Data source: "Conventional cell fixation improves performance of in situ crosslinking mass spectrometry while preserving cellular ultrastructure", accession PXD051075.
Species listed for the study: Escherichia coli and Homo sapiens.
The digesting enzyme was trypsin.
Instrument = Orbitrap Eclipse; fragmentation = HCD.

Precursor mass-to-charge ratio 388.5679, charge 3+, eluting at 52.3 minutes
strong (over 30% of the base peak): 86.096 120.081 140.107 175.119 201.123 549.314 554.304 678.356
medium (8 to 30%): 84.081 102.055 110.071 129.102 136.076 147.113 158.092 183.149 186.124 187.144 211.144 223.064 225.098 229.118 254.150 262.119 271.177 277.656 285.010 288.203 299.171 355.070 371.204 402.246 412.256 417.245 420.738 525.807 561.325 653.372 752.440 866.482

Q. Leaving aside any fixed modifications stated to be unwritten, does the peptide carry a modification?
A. No, none.

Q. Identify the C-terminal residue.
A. R, arginine.

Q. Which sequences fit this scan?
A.
1) LPLVPESPRR (0.99)

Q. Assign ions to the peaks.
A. 175.119 y(1) | 86.096 Imm-L/I | 371.204 y(6)++ | 420.738 y(7)++ | 183.149 a(2) | 211.144 b(2) | 525.807 y(9)++ | 158.092 y(1)-NH3 | 102.055 Imm-E

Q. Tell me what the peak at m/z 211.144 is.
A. What appears at m/z 211.144 is b(2), namely the first 2 residues (LP), charge 1+.